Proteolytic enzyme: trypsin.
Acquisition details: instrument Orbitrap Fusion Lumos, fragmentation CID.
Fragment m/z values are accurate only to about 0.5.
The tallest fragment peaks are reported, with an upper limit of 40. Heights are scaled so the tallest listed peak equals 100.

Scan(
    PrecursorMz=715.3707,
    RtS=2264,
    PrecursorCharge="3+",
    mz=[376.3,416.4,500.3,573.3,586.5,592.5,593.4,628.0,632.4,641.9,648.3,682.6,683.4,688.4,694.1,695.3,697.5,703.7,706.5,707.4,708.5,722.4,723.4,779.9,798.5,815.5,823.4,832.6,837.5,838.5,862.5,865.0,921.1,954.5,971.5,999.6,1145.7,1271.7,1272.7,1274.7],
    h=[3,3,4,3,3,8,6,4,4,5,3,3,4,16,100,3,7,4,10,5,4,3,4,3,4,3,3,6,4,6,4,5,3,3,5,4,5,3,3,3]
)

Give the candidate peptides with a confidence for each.
[TMT6plex]-TTLSAEQNAHM[Oxidation]EAVLQR
Probability correct: 99%

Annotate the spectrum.
y3: 416.4
y8 2+: 500.3
b9 2+: 573.3
y5: 586.5
y10 2+: 592.5
b4: 632.4
b10 2+: 641.9
y6-H2O: 697.5
b11-H2O 2+: 706.5
b12 2+: 779.9
b6: 832.6
y7: 862.5
b14 2+: 865.0
y8: 999.6
b9: 1145.7

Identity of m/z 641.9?
m/z 641.9 is due to b10 2+, that is, the first 10 residues (TTLSAEQNAH), charge 2+.

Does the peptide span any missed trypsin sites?
None were missed.